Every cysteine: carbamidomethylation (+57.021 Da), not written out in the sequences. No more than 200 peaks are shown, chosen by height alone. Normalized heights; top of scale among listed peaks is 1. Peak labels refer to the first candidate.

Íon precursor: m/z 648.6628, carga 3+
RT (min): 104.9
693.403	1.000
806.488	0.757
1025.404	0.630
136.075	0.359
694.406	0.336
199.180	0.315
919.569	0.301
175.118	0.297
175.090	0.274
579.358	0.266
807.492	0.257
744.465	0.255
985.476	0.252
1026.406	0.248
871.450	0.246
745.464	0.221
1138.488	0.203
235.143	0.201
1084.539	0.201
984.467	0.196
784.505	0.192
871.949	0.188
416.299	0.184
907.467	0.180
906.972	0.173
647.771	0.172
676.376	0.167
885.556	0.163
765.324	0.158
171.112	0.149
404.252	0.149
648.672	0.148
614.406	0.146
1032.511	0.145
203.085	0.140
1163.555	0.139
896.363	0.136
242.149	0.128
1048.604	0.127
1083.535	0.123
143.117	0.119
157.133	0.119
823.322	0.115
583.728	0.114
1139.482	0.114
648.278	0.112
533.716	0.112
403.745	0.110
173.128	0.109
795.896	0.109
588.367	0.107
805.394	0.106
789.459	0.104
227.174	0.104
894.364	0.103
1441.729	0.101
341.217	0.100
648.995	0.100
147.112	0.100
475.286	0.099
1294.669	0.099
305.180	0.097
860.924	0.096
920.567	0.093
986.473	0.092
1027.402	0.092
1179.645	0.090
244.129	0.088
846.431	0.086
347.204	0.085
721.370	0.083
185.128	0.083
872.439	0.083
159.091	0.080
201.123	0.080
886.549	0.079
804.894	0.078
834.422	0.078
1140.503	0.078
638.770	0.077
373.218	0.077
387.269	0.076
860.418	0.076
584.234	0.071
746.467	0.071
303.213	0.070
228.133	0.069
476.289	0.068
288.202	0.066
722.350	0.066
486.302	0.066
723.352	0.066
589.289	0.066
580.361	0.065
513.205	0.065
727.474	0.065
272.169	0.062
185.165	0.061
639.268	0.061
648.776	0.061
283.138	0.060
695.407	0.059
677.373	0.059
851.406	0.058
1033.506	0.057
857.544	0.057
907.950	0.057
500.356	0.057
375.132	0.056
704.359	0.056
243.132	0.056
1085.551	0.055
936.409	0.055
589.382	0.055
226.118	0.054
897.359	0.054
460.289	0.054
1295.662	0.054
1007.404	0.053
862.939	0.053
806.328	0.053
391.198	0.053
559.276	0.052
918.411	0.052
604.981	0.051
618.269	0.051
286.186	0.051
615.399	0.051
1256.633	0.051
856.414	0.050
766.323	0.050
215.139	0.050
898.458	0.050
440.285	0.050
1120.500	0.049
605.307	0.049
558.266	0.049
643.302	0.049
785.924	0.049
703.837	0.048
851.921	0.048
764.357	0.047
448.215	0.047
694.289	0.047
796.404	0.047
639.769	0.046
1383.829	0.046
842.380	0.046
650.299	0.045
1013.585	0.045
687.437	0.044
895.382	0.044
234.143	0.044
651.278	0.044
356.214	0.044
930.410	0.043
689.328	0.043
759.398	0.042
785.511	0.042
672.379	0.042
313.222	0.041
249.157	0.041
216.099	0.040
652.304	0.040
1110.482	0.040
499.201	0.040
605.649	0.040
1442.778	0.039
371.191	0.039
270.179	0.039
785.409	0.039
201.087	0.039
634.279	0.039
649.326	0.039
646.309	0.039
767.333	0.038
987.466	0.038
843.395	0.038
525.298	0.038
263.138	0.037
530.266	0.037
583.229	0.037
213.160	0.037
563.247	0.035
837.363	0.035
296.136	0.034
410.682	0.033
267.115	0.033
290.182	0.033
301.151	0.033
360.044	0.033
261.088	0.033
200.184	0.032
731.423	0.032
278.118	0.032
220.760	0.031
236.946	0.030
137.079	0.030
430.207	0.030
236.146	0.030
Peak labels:
| m/z | ion |
|---|---|
| 175.12 | y1 |
| 303.21 | y2 |
| 416.30 | y3 |
| 579.36 | y4 |
| 290.18 | y4 2+ |
| 693.40 | y5 |
| 347.20 | y5 2+ |
| 806.49 | y6 |
| 403.75 | y6 2+ |
| 919.57 | y7 |
| 460.29 | y7 2+ |
| 1048.60 | y8 |
| 1179.65 | y9 |
| 1294.67 | y10 |
| 1441.73 | y11 |
| 721.37 | y11 2+ |
| 871.45 | y14 2+ |
| 906.97 | y15 2+ |
| 604.98 | y15 3+ |
| 203.09 | b2 |
| 375.13 | b4 |
| 650.30 | b6 |
| 765.32 | b7 |
| 896.36 | b8 |
| 1025.40 | b9 |
| 513.21 | b9 2+ |
| 1138.49 | b10 |
| 286.19 | y2-NH3 |
| 676.38 | y5-NH3 |
| 789.46 | y6-NH3 |
| 834.42 | y13-NH3 2+ |
| 862.94 | y14-NH3 2+ |
| 898.46 | y15-NH3 2+ |
| 1007.40 | b9-H2O |
| 175.09 | a2 |
| 199.18 | internal IL-CO |
| 215.14 | internal EI-CO |
| 227.17 | internal IL |
| 228.13 | internal LN |
| 243.13 | internal EI |
| 244.13 | internal DK |
| 261.09 | internal ME |
| 301.15 | internal GDK |
| 341.22 | internal ILN |
| 356.21 | internal EIL |
| 391.20 | internal DKF |
| 448.22 | internal GDKF |
| 136.08 | imm Y |
| 137.08 | imm Y isotope |
| 200.18 | internal IL-CO isotope |
| 580.36 | y4 isotope |
| 694.41 | y5 isotope |
| 695.41 | y5 2nd isotope |
| 766.32 | b7 isotope |
| 767.33 | b7 2nd isotope |
| 807.49 | y6 isotope |
| 871.95 | y14 2+ isotope |
| 897.36 | b8 isotope |
| 907.47 | y15 2+ isotope |
| 920.57 | y7 isotope |
| 1026.41 | b9 isotope |
| 1027.40 | b9 2nd isotope |
| 1139.48 | b10 isotope |
| 1295.66 | y10 isotope |
Potential peptides:
* MAGDKFDMEILNYIKR | firm
Mods: none
Elemental formula: C86H138N22O25S2
Calculated monoisotopic mass: 1942.9645 Da
Cleavages seen: 14 of 15
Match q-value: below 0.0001
Protein match: Cell shape-determining protein MreB (mreB, A0ABN3ZDS0)
Protein's organism: Bacillus atrophaeus
Observed mass: 1942.967 Da
Likely interfering peptide: YVASHPSIEVLGVIAVASK/3 at m/z 647.37, with y1 147.11, y2 234.14, b2 263.14, y3 305.18, y4 404.25, y5 475.29, b5 558.27, y6 588.37, y7 687.44, y9 857.54

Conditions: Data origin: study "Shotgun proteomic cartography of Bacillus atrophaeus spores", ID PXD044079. The sample was prepared from Bacillus atrophaeus ATCC 9372. Conditions of this sample: strain: ATCC 9372; material: spores; extract: SDS-PAGE single band, trypsin digest. Enzyme: trypsin. The spectra were recorded on Q Exactive HF.